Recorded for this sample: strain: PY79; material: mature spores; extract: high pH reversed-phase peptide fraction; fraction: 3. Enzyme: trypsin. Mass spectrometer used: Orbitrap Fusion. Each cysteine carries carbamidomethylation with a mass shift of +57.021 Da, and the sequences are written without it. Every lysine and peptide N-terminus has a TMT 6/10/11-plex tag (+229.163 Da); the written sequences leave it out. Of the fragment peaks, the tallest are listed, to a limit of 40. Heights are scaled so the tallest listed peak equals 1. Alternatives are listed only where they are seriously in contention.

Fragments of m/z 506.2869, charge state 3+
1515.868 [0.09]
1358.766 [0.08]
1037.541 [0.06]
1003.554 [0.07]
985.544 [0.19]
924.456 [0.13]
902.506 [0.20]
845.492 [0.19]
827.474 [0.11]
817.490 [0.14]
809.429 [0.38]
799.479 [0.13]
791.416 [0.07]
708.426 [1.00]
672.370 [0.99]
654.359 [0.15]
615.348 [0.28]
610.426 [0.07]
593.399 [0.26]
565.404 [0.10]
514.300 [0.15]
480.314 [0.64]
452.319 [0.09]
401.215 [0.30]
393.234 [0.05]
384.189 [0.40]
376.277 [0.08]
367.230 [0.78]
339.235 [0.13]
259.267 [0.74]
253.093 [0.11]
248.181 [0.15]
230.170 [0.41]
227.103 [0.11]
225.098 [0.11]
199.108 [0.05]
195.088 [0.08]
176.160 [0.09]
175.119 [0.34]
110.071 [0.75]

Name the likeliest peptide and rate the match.
HLIDHGTLPER - secure, 99%

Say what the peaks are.
immonium H (110.071); y1 (175.119); internal-HG (195.088); internal-PE-CO (199.108); internal-DH-CO (225.098); internal-PE (227.103); cleaved tag (230.170); internal-DH (253.093); a1 (339.235); b1 (367.230); y3-NH3 (384.189); y3 (401.215); a2 (452.319); b2 (480.314); y4 (514.300); a3 (565.404); b3 (593.399); y5 (615.348); y6-H2O (654.359); y6 (672.370); b4 (708.426); y7-H2O (791.416); y7 (809.429); a5 (817.490); b5-H2O (827.474); b5 (845.492); b6 (902.506); y8 (924.456); b7-H2O (985.544); b7 (1003.554); y9 (1037.541)

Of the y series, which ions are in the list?
y1, y3, y4, y5, y6, y7, y8 and y9.

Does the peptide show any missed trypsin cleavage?
There are none.

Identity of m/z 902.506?
m/z 902.506, ion b6, the first 6 residues (HLIDHG), charge 1+.